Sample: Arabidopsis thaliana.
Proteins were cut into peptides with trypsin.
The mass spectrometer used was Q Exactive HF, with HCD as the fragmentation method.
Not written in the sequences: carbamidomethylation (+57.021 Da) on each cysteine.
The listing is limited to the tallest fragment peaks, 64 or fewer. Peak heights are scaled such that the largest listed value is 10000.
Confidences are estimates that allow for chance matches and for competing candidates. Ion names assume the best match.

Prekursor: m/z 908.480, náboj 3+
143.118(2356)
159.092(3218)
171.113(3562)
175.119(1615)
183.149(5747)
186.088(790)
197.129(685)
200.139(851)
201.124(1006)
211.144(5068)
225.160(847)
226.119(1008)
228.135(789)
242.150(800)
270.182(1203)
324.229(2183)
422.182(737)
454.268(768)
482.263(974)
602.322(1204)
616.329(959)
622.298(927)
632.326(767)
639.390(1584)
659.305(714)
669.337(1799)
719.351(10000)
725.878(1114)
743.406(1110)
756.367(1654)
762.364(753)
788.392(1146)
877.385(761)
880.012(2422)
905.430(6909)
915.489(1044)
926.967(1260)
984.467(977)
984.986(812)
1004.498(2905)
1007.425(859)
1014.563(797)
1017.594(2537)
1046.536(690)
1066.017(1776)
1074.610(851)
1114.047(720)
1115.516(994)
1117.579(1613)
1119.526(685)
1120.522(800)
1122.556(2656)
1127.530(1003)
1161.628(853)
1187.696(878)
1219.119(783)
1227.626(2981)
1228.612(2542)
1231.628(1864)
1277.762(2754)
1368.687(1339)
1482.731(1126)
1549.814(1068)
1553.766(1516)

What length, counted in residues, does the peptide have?
The peptide is 23 residues long.

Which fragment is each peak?
* 175.119 = y1
* 422.182 = y3
* 622.298 = y5
* 719.351 = y6
* 905.430 = y7
* 1004.498 = y8
* 1117.579 = y9
* 1231.628 = y10
* 1368.687 = y11
* 1482.731 = y12
* 1553.766 = y13
* 926.967 = y15²⁺
* 1066.017 = y17²⁺
* 1122.556 = y18²⁺
* 1227.626 = y20²⁺
* 171.113 = b2
* 270.182 = b3
* 1114.047 = y18-NH3²⁺
* 1219.119 = y20-NH3²⁺
* 143.118 = a2
* 183.149 = PI-CO internal
* 186.088 = AN internal
* 197.129 = VP internal
* 200.139 = NL-CO internal
* 201.124 = SL internal
* 211.144 = PI internal
* 228.135 = NL internal
* 324.229 = PIL internal
* 602.322 = PILYD internal
* 159.092 = immonium W

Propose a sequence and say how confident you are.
{"GLVPILYDWLANHNLVWPSLSCR": "confident"}

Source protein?
WD-40 repeat-containing protein MSI4 (MSI4, O22607), residues 73 to 95.

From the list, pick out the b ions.
b2 and b3.

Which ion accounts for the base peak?
The peak at m/z 719.351 is y6: the last 6 residues (PSLSCR), charge 1+.